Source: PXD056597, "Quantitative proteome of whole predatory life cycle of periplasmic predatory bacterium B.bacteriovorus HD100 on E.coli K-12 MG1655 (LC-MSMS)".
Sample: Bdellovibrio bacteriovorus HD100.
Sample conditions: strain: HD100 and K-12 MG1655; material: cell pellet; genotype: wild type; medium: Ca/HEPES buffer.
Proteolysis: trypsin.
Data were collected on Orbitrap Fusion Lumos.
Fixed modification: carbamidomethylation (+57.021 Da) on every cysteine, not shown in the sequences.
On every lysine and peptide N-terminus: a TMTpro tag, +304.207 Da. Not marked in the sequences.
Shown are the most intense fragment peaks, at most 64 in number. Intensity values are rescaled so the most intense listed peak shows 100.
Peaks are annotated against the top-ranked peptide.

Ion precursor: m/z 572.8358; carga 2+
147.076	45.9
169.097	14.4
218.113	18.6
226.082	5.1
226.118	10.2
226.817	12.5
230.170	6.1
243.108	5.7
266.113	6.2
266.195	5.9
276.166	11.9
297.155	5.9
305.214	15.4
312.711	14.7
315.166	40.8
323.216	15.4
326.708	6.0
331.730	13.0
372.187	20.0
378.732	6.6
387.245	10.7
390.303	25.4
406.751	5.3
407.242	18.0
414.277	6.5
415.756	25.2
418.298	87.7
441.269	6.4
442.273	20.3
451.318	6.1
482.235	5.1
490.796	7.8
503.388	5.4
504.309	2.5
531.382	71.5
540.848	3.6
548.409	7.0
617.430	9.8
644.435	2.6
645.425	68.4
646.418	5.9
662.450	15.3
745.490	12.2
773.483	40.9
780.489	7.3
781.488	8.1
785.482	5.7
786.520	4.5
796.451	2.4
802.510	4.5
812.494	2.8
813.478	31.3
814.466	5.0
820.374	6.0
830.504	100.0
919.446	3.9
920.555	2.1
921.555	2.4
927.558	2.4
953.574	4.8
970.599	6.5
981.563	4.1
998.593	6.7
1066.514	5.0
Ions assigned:
y1 +Q: 147.076
y2 +A: 218.113
y3 +P: 315.166
y4 +G: 372.187
b1 +L: 418.298
b2 +L: 531.382
b3 +N: 645.425
b4 +Q: 773.483
b5 +G: 830.504
b6 +P: 927.558
b7 +A: 998.593
y3-18: 297.155
b5-18: 812.494
b5-17: 813.478
b7-17: 981.563
a1: 390.303
a2: 503.388
a3: 617.430
a4: 745.490
a5: 802.510
a7: 970.599
int(PA): 169.097
int(GPA): 226.118
int(NQ): 243.108
intact tag: 305.214
Best match: LLNQGPAQ - 0.99
Calculated monoisotopic mass: 1143.6573 Da
Error: -0.2 ppm
Share of listed intensity explained: 68%
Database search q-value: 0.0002
Precursor neutral mass: 1143.657 Da
Residues whose order the peaks leave open: none